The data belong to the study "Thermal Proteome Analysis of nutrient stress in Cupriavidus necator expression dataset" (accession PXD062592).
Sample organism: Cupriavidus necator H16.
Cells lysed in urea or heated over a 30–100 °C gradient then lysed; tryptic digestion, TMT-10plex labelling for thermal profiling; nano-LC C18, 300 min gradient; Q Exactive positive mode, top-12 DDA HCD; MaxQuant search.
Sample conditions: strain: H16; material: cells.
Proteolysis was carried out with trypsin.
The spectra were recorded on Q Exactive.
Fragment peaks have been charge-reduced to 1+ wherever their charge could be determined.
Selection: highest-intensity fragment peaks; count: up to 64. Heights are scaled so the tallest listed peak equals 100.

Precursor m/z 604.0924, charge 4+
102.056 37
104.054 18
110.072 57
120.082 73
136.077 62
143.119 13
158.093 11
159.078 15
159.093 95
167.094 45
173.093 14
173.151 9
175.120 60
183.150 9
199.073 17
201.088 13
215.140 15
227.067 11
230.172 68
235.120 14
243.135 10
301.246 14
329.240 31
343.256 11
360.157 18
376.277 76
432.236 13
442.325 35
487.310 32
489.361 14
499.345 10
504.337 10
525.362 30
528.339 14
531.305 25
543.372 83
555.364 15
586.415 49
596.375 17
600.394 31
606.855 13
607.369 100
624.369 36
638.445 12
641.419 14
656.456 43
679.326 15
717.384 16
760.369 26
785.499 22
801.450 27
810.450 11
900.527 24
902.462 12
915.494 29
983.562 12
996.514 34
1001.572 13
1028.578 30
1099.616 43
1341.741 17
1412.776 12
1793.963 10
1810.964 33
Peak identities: y1 +R at 175.120 | y5 at 607.369 | y6 +H(cam) at 801.450 | y7 +N at 915.494 | y8 +L at 1028.578 | y9 +A at 1099.616 | y10^2 +L at 606.855 | y11 +E at 1341.741 | y12 +A at 1412.776 | b1 +(tmt)-V at 329.240 | b2 +I at 442.325 | b3 +T at 543.372 | b4 +I at 656.456 | b5 +E at 785.499 | b6 +D at 900.527 | b7 +T at 1001.572 | y1-NH3 at 158.093 | b3-H2O at 525.362 | b4-H2O at 638.445 | b7-H2O at 983.562 | a1 at 301.246 | Imm-E at 102.056 | Imm-H at 110.072 | intact tag at 230.172
ID: (tmt)-VITIEDTAELALNH(cam)PHVVR
Certainty: strong, 90%
Other contenders: none
PTMs: a TMT 6/10/11-plex tag on the N-terminus and carbamidomethylation on H14
Elemental formula: C104[13C]4H178N29[15N]O32
Organism: Cupriavidus necator
Measured neutral mass: 2412.340 Da
Order taken from the database: P15-V18